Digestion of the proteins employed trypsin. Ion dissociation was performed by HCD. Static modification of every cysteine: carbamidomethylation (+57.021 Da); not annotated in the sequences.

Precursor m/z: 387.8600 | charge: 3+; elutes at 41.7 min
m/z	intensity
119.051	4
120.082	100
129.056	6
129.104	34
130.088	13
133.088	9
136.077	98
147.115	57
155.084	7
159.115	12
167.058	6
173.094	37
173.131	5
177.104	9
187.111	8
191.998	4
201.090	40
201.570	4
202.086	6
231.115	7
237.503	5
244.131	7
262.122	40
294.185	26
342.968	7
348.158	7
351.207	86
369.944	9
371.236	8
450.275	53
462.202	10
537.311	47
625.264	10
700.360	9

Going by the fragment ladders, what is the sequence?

Precursor record: m/z 387.8600 | charge 3+ | neutral mass 1160.558 Da.

Here is the y series, read from the C-terminus and starting from water plus a proton (19.018):
y1 147.115: +128.097 = K
y2 294.185: +147.070 = F
y3 351.207: +57.022 = G
y4 450.275: +99.068 = V
y5 537.311: +87.036 = S
How far from the last y ion to MH+? 624.25 = an unassigned stretch

Beginning at a proton (1.007), read the b ions from the N-terminus:
b2 201.090: +200.083 = a mass that would fit A + E
b3 348.158: +147.068 = F
b4 462.202: +114.044 = N
b5 625.264: +163.062 = Y

So far the sequence reads {200.083}FNYSVGFK, with masses in place of the unread parts.

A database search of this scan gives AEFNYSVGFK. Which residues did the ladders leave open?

AE weighs 200.080, for the gap of 200.083.
The peptide's calculated mass is 1160.550 Da.

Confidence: 0.99
Fragment assignments:
147.12  y1
294.19  y2
351.21  y3
450.28  y4
537.31  y5
201.09  b2
348.16  b3
462.20  b4
625.26  b5
129.10  y1-H2O
130.09  y1-NH3
173.09  a2
159.12  int(SV-CO)
187.11  int(SV)
244.13  int(SVG)
262.12  int(FN)
120.08  Imm-F
136.08  Imm-Y